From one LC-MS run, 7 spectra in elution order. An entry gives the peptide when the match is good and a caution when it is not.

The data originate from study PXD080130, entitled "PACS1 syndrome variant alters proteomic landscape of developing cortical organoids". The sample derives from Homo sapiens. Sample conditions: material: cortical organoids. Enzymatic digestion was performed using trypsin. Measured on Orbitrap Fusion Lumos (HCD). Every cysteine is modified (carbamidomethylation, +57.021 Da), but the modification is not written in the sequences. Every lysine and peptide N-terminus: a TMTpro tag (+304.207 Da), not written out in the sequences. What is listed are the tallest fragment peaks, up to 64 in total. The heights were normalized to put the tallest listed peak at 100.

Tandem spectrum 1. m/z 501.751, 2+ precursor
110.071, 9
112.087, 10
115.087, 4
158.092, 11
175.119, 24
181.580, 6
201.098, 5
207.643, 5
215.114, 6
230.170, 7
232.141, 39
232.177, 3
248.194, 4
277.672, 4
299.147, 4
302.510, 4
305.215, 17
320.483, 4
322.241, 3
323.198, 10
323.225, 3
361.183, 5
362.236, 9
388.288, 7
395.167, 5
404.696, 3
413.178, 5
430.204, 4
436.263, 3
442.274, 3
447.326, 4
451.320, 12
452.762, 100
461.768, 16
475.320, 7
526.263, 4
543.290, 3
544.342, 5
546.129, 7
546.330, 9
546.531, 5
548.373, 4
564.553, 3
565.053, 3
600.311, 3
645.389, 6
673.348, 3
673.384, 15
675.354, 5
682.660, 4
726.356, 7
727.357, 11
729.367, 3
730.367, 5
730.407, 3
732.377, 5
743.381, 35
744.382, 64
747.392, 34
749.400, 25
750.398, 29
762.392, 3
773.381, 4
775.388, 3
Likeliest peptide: unidentified

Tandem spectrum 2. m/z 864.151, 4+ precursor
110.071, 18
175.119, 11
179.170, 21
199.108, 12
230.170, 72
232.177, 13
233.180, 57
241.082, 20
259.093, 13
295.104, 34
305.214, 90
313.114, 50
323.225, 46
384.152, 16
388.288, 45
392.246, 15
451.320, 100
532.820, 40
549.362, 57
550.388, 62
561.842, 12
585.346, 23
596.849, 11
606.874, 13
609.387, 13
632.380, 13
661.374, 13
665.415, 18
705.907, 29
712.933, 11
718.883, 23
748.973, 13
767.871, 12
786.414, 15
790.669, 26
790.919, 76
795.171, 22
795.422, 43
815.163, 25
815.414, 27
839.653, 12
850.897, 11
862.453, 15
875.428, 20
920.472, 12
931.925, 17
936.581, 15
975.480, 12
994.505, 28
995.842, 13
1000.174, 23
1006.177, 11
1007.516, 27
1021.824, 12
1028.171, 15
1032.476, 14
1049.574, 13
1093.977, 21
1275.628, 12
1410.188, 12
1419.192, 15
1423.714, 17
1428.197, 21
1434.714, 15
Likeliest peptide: none found

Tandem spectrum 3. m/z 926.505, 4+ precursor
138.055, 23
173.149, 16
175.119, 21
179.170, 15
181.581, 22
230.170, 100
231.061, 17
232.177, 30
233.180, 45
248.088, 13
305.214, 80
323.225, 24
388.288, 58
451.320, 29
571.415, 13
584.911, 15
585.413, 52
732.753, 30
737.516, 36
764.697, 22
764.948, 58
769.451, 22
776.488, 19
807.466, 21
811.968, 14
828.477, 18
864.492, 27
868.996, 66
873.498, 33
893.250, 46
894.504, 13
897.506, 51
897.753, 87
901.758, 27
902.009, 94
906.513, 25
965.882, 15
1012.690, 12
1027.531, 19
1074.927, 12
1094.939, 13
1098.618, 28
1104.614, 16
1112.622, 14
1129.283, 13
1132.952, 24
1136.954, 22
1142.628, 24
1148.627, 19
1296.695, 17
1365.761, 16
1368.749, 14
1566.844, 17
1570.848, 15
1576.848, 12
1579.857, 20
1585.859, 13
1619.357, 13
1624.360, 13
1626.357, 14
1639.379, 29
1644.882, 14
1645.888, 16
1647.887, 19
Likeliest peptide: no reliable match

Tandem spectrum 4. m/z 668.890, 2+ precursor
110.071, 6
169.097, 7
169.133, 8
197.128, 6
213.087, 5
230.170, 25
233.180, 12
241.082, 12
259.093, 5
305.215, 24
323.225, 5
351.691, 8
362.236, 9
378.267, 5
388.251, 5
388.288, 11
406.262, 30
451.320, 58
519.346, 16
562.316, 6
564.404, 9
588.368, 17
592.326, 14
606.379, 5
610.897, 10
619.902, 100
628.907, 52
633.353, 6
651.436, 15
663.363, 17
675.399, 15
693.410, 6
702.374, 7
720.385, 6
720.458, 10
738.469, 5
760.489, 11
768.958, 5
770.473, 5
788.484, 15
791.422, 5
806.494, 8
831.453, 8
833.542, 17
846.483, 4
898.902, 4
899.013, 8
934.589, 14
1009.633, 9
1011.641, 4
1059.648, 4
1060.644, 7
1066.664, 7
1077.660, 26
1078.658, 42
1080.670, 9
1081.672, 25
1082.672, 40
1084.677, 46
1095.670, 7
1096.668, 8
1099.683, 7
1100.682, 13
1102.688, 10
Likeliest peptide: no reliable match

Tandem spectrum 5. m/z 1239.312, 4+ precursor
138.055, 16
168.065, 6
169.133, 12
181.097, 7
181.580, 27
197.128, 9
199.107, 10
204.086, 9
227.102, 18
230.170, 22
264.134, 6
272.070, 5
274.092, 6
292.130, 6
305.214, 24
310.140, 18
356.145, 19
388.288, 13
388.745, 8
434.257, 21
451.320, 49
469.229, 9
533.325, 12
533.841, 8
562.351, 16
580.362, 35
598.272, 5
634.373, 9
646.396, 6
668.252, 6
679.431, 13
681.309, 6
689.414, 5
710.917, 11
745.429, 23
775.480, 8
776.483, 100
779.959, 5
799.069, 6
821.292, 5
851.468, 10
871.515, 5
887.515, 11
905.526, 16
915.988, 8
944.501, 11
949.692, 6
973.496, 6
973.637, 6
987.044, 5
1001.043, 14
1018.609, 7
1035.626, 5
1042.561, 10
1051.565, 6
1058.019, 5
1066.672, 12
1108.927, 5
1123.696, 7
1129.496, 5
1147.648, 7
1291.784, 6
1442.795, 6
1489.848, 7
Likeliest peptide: no confident match

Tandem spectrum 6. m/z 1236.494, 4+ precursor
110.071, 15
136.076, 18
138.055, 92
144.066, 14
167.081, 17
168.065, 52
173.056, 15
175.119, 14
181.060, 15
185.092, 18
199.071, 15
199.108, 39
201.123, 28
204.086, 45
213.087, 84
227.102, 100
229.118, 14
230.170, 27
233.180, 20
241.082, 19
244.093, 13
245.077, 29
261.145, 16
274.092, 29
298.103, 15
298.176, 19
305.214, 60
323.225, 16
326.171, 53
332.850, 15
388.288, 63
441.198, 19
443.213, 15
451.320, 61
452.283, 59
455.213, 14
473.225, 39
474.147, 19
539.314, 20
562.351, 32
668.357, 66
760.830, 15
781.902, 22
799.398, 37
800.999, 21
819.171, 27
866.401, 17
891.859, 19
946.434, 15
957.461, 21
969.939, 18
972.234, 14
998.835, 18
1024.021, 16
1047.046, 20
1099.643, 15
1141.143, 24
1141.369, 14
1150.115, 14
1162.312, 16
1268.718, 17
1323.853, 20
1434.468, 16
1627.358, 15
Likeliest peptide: no reliable match

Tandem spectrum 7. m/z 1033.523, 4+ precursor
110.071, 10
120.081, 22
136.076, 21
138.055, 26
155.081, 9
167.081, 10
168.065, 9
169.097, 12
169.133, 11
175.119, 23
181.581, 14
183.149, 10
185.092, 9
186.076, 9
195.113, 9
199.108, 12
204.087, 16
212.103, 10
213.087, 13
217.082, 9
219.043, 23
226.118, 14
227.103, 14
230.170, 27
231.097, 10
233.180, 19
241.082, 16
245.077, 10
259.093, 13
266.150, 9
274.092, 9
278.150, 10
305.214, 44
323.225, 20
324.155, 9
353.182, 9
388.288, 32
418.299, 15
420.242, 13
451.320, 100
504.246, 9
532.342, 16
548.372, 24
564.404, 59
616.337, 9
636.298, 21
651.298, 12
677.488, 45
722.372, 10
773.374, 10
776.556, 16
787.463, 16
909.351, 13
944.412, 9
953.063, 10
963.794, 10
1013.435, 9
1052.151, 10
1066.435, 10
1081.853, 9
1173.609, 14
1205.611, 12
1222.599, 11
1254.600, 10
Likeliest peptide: not identified